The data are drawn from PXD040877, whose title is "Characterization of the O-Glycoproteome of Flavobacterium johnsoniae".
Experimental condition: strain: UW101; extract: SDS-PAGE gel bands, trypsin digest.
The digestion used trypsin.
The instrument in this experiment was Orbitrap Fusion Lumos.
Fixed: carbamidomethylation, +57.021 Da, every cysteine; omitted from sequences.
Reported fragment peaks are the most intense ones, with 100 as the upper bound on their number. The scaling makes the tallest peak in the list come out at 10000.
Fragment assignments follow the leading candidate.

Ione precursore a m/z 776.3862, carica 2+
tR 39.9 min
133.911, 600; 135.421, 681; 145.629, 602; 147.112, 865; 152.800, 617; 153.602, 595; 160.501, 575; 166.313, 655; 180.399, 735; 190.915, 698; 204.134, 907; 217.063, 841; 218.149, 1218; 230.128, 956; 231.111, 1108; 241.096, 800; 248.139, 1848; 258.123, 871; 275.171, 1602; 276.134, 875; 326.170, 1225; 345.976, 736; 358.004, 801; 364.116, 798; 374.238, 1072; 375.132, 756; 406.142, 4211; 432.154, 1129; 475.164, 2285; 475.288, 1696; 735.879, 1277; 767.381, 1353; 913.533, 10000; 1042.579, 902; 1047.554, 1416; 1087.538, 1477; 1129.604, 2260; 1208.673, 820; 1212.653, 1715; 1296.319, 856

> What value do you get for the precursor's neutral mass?
1550.758 Da, the result of (m/z minus 1.00728) times 2.

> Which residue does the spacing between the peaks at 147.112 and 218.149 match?
The residue matching the gap of 71.037 is alanine (A), residue mass 71.037.

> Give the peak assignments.
y1 +K	147.112
y2 +A	218.149
y3 +G	275.171
y4 +V	374.238
y5 +T	475.288
y9	913.533
y10 +E	1042.579
y11 +S	1129.604
b2 +QF	276.134
b2-H2O	258.123
b3-NH3	406.142
a2	248.139
p-H2O²⁺	767.381
internal-EPV	326.170
internal-M[+15.9949]SE	364.116

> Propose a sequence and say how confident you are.
QFM[+15.9949]SEPVEITVGAK
Estimated confidence: firm, 99%